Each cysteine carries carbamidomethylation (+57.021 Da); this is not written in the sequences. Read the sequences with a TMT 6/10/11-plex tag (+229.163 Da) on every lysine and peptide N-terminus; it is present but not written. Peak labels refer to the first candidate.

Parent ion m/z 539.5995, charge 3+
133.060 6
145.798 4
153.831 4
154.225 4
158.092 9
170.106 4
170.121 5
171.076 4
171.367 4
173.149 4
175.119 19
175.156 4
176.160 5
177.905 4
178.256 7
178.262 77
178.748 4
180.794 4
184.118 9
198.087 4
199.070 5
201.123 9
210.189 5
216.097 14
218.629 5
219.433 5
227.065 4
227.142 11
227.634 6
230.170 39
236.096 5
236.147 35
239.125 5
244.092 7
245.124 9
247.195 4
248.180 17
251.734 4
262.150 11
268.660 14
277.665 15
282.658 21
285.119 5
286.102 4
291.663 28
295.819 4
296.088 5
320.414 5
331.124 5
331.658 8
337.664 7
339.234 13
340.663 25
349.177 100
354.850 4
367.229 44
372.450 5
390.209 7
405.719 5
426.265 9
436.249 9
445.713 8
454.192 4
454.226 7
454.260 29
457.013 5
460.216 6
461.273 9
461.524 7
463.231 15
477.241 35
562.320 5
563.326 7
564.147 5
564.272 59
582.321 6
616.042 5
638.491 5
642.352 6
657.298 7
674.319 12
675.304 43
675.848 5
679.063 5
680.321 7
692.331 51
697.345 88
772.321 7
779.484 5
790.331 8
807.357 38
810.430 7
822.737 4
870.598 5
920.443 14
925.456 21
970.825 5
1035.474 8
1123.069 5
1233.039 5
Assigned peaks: y1 +R 175.12 | y2 +S 262.15 | y3 +Q 390.21 | y4 +S 477.24 | y4++ 239.13 | y5 +S 564.27 | y6 +Q 692.33 | y7 +D 807.36 | y8 +L 920.44 | y9 +D 1035.47 | b1 +H 367.23 | b1++ 184.12 | b2 +S 454.26 | b2++ 227.63 | b3 +Q 582.32 | b3++ 291.66 | b4 +D 697.35 | b4++ 349.18 | b5 +L 810.43 | b5++ 405.72 | b6 +D 925.46 | b6++ 463.23 | y1-NH3 158.09 | y2-NH3 245.12 | y4-NH3 460.22 | y6-H2O 674.32 | y6-NH3 675.30 | y6-H2O++ 337.66 | y7-NH3 790.33 | b2-H2O 436.25 | b2-H2O++ 218.63 | b3-H2O++ 282.66 | b4-NH3 680.32 | b4-NH3++ 340.66 | b6-H2O++ 454.23 | a1 339.23 | a2 426.27 | internal-SQ-H2O 198.09 | internal-SQ 216.10 | internal-QD 244.09 | internal-SQD 331.12 | cleaved tag 230.17
Candidate: HSQDLDQSSQSR [0.99]
Molecular formula: C61[13C]4H106N21[15N]O26; Calculated monoisotopic mass: 1615.7753 Da; Error: +0.8 ppm; Bond coverage: 11 of 11; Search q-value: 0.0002; Source protein: Beta-1,3-glucosyltransferase (B3glct, A0A9J7FVN6); Location: 29-40

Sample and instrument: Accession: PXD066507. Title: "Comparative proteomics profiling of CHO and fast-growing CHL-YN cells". Organism(s): Cricetulus griseus. Sample details: tmt channels: CHO-K1-IgG cells, CHL-YN-IgG cells, lung tissue (triplicates); fraction: 12. Enzymatic digestion was performed using trypsin. Instrument: Orbitrap Fusion Lumos (fragmentation by HCD).